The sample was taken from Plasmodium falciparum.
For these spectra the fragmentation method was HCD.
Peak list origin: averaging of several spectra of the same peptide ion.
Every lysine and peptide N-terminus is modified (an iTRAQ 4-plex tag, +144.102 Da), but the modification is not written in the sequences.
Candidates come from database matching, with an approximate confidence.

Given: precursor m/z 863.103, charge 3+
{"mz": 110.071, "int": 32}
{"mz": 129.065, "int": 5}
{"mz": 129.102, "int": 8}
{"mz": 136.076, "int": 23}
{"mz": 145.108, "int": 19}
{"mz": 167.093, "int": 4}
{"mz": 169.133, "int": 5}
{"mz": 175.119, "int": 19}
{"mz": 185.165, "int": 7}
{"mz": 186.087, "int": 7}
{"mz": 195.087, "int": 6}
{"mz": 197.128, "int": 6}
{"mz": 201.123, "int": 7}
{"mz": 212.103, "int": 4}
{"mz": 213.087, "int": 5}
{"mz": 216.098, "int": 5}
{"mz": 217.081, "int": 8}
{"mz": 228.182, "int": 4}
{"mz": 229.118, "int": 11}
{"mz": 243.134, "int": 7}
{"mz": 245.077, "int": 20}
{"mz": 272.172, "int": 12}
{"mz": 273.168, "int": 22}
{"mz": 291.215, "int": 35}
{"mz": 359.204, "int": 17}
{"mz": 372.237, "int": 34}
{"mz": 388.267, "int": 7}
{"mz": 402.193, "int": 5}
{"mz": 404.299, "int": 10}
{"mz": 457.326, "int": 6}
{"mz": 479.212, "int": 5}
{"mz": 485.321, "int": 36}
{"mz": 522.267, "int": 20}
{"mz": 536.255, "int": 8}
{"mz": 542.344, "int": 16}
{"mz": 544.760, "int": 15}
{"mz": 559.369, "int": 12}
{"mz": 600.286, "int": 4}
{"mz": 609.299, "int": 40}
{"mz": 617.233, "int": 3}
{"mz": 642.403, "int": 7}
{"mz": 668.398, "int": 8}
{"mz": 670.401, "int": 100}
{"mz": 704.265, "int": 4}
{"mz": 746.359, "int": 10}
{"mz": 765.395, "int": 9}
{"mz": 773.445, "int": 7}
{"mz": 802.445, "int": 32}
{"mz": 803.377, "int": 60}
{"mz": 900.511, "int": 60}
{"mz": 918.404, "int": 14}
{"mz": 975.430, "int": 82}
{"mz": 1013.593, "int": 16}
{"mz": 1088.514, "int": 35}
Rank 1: QVLGQMVIDEELLGDGHSYSPR (prob. 99%)
PTMs: only the fixed ones; Molecular formula: C109[13C]3H179N30[15N]O37S; Calculated mass: 2586.2870 Da; Cleavages seen: 17 of 21
Peak identities:
175.12: y(1)
272.17: y(2)
359.20: y(3)
522.27: y(4)
609.30: y(5)
746.36: y(6)
803.38: y(7)
402.19: y(7)^2+
918.40: y(8)
975.43: y(9)
1088.51: y(10)
544.76: y(10)^2+
273.17: b(1)
372.24: b(2)
485.32: b(3)
542.34: b(4)
670.40: b(5)
900.51: b(7)
1013.59: b(8)
479.21: y(9)-H2O^2+
457.33: a(3)
642.40: a(5)
167.09: int. GH-CO
186.09: int. GQ
195.09: int. GH
201.12: int. ID-CO
217.08: int. DE-CO
229.12: int. ID
243.13: int. EL
245.08: int. DE
110.07: immonium H
136.08: immonium Y
145.11: tag ion